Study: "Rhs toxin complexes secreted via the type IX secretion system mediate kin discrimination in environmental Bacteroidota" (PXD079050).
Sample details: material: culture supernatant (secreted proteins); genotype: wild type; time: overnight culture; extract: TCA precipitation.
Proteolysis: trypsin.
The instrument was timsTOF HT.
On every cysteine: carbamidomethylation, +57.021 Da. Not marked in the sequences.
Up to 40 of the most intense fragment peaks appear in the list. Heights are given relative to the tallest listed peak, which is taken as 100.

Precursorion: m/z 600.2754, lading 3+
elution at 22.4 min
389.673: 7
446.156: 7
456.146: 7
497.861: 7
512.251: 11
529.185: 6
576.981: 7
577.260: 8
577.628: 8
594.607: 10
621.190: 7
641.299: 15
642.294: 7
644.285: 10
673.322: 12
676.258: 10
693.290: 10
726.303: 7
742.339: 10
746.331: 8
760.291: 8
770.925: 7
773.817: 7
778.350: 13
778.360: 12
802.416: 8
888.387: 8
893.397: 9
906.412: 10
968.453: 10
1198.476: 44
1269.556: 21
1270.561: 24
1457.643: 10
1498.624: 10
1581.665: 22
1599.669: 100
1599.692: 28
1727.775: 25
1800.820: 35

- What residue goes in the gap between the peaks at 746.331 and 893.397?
  The separation is 147.066, consistent with phenylalanine (F) at residue mass 147.068.

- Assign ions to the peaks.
  y4: 512.25
prec-17^3: 594.61
y5: 641.30
b11^2: 644.29
b7: 746.33
y6: 778.36
b8: 893.40
y7: 906.41
y10: 1269.56
y10 13C: 1270.56
y12: 1498.62
b13: 1581.67
y13: 1599.67
y14: 1727.78

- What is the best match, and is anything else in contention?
  AKTNDSEFQHEYMAK
Confidence: 99%
Other candidates: none